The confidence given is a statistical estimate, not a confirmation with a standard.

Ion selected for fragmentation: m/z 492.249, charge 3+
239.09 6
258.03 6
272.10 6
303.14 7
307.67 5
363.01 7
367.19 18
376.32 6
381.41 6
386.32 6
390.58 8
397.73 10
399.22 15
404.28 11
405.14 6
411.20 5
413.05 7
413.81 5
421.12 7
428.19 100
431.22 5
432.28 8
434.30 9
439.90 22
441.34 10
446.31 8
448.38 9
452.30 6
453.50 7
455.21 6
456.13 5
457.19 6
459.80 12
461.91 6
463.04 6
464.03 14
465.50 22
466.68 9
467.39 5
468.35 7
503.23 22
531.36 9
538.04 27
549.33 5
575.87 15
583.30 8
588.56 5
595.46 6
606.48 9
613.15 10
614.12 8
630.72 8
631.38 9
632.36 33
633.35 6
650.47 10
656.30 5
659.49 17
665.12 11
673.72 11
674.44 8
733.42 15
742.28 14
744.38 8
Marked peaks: 272.10 (b3), 367.19 (y6(2+)), 404.28 (y3), 503.23 (y4), 630.72 (y11(2+)), 632.36 (y5), 633.35 (y5 M+1), 659.49 (y12(2+)), 665.12 (b12(2+)), 733.42 (y6), 742.28 (b7)
Match: [+27.9949]-EGGKVNETEVKEK (fairly confident)
Mods: formylation on the N-terminus; Chemical formula: C61H103N17O25; From protein: Microtubule-associated protein 2 (Map2, P20357); Position in protein: 1107-1119; Protein's organism: Mus musculus; Observed mass: 1473.725 Da

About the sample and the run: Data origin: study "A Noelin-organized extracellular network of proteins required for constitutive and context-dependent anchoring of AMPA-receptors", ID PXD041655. Species listed for the study: Mus musculus and Rattus norvegicus. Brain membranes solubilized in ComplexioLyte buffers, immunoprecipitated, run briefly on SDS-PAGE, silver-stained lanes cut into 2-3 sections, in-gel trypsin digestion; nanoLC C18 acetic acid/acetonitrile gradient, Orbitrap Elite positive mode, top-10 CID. The sample: method: Orbitrap Elite, nanoLC-MS/MS, CID top-10, positive; genotype: Noelin-1/2/3 triple knockout; treatment: affinity purification with anti-GluA1-4 antibody mix. The protein sample was treated with trypsin for digestion. How were the ions fragmented? By CID. MS2 resolution: low (0.5 m/z tolerance).